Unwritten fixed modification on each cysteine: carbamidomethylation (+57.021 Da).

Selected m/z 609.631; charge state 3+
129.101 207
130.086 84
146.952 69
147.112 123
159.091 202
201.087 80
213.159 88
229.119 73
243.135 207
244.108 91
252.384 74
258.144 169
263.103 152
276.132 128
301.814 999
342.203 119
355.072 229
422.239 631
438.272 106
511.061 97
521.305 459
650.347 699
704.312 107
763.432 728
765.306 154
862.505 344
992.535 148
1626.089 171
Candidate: FDMGWQAEVLEVFQK
Estimated confidence: very strong
Modifications: none
Chemical formula: C85H123N19O24S
Monoisotopic mass: 1825.8709 Da
Intensity explained: 70%
Bonds covered: 8 of 14
Protein's organism: Sordaria macrospora
Order not fixed by the main ion series: F1-D2, M3-Q6, A7-E8, F13-Q14
Identified fragments: y1 147.11, y3 422.24, y4 521.31, y5 650.35, y6 763.43, y7 862.51, b2 263.10, b6 765.31, y1-H2O 129.10, y1-NH3 130.09, y2-NH3 258.14, internal AE 201.09, internal VL 213.16, internal EV 229.12, internal LE 243.14, internal GW 244.11, internal FQ 276.13, internal EVL 342.20, imm(W) 159.09

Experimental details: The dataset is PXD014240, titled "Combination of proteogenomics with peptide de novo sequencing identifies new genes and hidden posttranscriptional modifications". Origin (species): Sordaria macrospora. Proteolysis: trypsin.